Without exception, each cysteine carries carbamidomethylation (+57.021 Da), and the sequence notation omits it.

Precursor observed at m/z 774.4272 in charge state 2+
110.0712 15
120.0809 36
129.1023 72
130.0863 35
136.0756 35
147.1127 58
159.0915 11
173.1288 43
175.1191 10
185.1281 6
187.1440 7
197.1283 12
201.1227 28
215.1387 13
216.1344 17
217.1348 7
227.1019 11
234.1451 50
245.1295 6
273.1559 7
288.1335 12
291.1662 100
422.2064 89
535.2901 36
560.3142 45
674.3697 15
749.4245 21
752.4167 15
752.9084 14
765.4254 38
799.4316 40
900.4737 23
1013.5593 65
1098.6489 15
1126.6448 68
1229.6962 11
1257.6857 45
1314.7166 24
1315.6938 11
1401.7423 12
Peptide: TVLDRVDTIIMGSK (confidence 99%)
Chemical formula: C66H118N18O22S; Precursor mass error: +0.6 ppm; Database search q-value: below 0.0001; Protein match: Bacterial bifunctional deaminase-reductase C-terminal domain-containing protein (NEMVEDRAFT_v1g202366, A7RUJ1); Protein positions: 43-56; Protein's organism: Nematostella vectensis; Neutral mass: 1546.840 Da; Order not fixed by the main ion series: T1-V2, L3-D4, R5-D7
Fragment ions: 129.10 y1-H2O | 130.09 y1-NH3 | 147.11 y1 | 173.13 a2 | 187.14 internal-TI-CO | 197.13 internal-TI-H2O | 201.12 b2 | 215.14 internal-TI | 216.13 y2-H2O | 217.13 internal-IM-CO | 234.15 y2 | 245.13 internal-IM | 273.16 y3-H2O | 291.17 y3 | 422.21 y4 | 535.29 y5 | 560.31 y10++ | 674.37 y12++ | 749.42 y7 | 765.43 prec-H2O++ | 799.43 b7 | 900.47 b8 | 1013.56 b9 | 1098.65 a10 | 1126.64 b10 | 1229.70 a11 | 1257.69 b11 | 1314.72 b12 | 1401.74 b13

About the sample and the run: The biological source of the sample is Nematostella vectensis. Proteins were subjected to digestion with trypsin. Spectra were acquired by HCD fragmentation; the instrument was Q Exactive.